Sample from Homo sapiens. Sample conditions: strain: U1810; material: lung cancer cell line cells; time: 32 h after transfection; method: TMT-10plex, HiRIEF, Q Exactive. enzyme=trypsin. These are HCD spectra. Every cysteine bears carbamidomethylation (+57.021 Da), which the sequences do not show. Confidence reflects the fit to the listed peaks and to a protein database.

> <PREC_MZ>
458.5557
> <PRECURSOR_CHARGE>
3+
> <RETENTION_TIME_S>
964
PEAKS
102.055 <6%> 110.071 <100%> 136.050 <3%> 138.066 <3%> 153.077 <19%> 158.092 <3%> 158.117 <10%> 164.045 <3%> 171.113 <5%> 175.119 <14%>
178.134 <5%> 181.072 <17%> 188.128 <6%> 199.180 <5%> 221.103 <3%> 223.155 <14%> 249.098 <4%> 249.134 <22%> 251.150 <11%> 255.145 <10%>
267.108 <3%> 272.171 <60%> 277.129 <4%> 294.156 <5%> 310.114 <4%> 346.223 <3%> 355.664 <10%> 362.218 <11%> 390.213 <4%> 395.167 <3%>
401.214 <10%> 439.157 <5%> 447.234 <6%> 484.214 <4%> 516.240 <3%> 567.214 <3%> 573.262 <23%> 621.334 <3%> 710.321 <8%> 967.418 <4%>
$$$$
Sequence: (+43.01)-HLLGAEHGDEPR
Probability correct: 99%
Modifications: carbamylation on the N-terminus
Formula: C57H88N20O20
Calculated mass: 1372.6484 Da
Share of listed intensity explained: 73%
Source protein: WD repeat-containing protein 18 (WDR18, Q9BV38)
Protein's organism: Homo sapiens
Fragment ions: 110.071: immonium H | 272.171: y2 | 573.262: y5 | 153.077: a1 | 181.072: b1 | 175.119: y1 | 255.145: y2-NH3 | 355.664: y6^2 | 401.214: y3 | 710.321: y6 | 102.055: immonium E | 439.157: int. EHGD | 294.156: b2 | 171.113: int. LG | 484.214: y9^2 | 249.098: int. EH-H2O | 310.114: int. HGD | 967.418: y9 | 267.108: int. EH | 516.240: y4 | 158.092: y1-NH3 | 395.167: int. GAEH